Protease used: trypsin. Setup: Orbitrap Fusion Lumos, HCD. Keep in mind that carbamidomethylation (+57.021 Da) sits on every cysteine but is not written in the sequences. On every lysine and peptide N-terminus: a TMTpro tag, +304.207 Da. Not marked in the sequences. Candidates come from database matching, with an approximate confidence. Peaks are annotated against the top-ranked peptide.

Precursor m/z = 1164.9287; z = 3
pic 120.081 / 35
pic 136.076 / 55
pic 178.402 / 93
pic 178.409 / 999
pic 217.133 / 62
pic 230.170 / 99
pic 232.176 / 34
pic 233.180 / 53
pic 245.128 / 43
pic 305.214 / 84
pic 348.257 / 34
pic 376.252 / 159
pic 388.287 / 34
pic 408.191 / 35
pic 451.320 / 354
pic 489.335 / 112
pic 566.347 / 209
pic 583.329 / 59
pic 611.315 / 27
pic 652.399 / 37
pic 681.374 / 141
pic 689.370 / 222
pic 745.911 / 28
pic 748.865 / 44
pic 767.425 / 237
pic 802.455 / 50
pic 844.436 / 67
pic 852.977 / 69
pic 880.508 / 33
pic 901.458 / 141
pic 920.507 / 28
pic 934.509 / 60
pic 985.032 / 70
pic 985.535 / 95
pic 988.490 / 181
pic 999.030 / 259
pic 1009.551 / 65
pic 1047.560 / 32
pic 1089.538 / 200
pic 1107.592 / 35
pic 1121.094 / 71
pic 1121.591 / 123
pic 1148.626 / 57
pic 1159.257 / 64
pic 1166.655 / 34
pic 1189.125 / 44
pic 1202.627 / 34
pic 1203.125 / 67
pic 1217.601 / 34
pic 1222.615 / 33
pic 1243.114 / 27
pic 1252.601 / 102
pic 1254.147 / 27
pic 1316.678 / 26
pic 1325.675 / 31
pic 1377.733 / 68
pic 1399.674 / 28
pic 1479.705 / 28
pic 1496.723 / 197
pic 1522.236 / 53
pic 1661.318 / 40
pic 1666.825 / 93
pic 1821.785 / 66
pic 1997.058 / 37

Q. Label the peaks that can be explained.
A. {"y1+": 451.320, "b14++": 999.030, "b4+": 767.425, "b9++": 689.370, "y2+": 566.347, "y7+": 1089.538, "y10+": 1496.723, "y6+": 988.490, "b1+": 376.252, "y3+": 681.374, "y5+": 901.458, "b16++ isotope": 1121.591, "b2+": 489.335, "y8+": 1252.601, "intact tag": 305.214, "b16++": 1121.094, "b12++": 852.977, "b9+": 1377.733, "y4+": 844.436, "b17++ isotope": 1203.125, "b6+": 1009.551, "prec-NH3+++": 1159.257, "int PF-CO": 217.133, "b13++": 934.509, "b7++": 583.329, "b7-NH3+": 1148.626, "Y immonium": 136.076, "b11++": 802.455, "y10++": 748.865, "int PF": 245.128, "b14+": 1997.058, "b3+": 652.399, "int PFY": 408.191, "F immonium": 120.081, "a1+": 348.257, "b17++": 1202.627, "b5+": 880.508, "b15++": 1047.560, "y10-NH3+": 1479.705, "b10++": 745.911, "y9+": 1399.674}

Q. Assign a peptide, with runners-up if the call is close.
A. AIYDIERPDLITYEPFYTSGYDDK
Conf.: 99%

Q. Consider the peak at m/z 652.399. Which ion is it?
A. The peak at m/z 652.399 is the ion b3+, which here means the first 3 residues (AIY), charge 1+.

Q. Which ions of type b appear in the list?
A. b1, b2, b3, b4, b5, b6, b7, b9, b10, b11, b12, b13, b14, b15, b16 and b17.

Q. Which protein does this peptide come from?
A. Actin-binding LIM protein 1 (ABLIM1, O14639), residues 394 to 417.